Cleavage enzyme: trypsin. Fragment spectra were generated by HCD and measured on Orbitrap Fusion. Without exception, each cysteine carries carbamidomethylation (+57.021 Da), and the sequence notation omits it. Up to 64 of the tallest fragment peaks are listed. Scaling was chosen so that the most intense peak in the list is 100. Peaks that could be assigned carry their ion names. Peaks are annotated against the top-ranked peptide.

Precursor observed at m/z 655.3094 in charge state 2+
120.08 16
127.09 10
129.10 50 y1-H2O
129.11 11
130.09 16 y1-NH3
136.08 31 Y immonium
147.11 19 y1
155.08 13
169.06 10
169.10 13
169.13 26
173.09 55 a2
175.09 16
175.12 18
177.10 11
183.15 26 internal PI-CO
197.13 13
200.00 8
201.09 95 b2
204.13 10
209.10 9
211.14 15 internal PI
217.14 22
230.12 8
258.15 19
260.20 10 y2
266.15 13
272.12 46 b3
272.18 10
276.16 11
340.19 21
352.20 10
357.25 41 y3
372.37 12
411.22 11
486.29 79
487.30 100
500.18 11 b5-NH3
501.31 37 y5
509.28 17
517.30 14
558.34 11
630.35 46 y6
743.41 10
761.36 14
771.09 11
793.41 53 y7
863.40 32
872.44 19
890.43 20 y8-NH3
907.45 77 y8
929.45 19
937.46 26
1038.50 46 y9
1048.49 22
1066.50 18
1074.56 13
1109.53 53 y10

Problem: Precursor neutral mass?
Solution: (m/z − 1.00728) × 2 = 1308.604 Da.

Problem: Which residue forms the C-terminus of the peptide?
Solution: The residue is lysine (K).

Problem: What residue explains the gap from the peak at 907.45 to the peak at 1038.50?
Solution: Gap of 131.05 observed, consistent with residue mass 131.04 for methionine (M).

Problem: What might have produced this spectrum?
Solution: AEAMNYEGSPIK, 99%

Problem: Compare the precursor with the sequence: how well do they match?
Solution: The theoretical m/z is 655.3083, which gives an error of +1.7 ppm.